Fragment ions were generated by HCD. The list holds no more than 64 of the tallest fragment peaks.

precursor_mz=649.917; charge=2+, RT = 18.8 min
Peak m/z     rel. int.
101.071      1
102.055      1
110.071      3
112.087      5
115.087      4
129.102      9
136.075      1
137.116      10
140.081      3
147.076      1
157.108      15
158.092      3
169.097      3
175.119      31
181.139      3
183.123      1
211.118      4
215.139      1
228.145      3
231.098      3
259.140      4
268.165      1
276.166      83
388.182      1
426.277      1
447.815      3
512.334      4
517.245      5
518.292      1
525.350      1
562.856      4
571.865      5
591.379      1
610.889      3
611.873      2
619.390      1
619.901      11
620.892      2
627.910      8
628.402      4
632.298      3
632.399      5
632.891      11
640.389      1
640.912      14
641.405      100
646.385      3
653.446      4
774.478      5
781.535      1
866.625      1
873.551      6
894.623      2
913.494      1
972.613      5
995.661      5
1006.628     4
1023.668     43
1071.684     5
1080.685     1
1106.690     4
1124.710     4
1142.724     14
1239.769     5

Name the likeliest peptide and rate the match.
RAVVVKKIETR
Conf.: almost certain, 99%

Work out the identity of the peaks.
102.055 [imm E]; 112.087 [imm R-NH3]; 157.108 [y1-H2O]; 158.092 [y1-NH3]; 175.119 [y1]; 211.118 [b2-NH3]; 228.145 [b2]; 231.098 [int ET]; 259.140 [y2-NH3]; 276.166 [y2]; 388.182 [y3-NH3]; 426.277 [b4]; 447.815 [b8++]; 512.334 [b9++]; 518.292 [y4]; 525.350 [b5]; 562.856 [b10++]; 571.865 [y10++]; 640.912 [precursor-H2O++]; 641.405 [precursor-NH3++]; 646.385 [y5]; 653.446 [b6]; 774.478 [y6]; 781.535 [b7]; 866.625 [a8]; 873.551 [y7]; 894.623 [b8]; 972.613 [y8]; 1006.628 [b9-NH3]; 1023.668 [b9]; 1071.684 [y9]; 1106.690 [b10-H2O]; 1124.710 [b10]; 1142.724 [y10]

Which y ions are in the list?
y1, y2, y4, y5, y6, y7, y8, y9 and y10.

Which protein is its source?
Keratin, type II cytoskeletal 8 (KRT8, P05787), residues 459 to 469.

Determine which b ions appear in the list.
b2, b4, b5, b6, b7, b8, b9 and b10.